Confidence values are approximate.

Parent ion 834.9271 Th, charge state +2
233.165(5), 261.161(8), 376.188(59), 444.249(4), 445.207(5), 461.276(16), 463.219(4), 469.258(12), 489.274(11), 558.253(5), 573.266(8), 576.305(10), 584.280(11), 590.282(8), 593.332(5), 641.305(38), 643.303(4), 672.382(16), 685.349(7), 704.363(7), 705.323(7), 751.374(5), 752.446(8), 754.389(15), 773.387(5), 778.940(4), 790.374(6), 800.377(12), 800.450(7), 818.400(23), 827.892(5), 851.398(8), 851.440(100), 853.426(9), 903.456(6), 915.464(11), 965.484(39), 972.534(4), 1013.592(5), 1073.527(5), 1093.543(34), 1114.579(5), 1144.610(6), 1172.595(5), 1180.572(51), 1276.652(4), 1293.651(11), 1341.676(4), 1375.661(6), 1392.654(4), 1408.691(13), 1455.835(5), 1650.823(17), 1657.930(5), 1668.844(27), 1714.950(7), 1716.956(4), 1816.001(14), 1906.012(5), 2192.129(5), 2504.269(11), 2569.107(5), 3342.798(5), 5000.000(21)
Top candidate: FIDISQNPIGDFFR
Assignment confidence: 0.99
Modifications: none
Elemental formula: C78H113N19O22
Theoretical neutral mass: 1667.8308 Da
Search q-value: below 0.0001
Interpreted peaks: a_2 at 233.165, b_2 at 261.161, b_3 at 376.188, a_4 at 461.276, y_3 at 469.258, b_4 at 489.274, b_5 at 576.305, y_4 at 584.280, y_5 at 641.305, b_6 at 704.363, y_6 at 754.389, b_7 at 818.400, y_7 at 851.440, b_8 at 915.464, y_8 at 965.484, y_9 at 1093.543, y_10 at 1180.572, y_11-NH3 at 1276.652, y_11 at 1293.651, y_12 at 1408.691, prec at 1668.844

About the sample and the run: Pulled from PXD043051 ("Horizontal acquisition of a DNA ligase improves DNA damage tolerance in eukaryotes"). Source organism: Adineta vaga. Experimental condition: material: whole animal soluble protein extract. Enzyme: trypsin. Mass spectrometer: timsTOF Pro.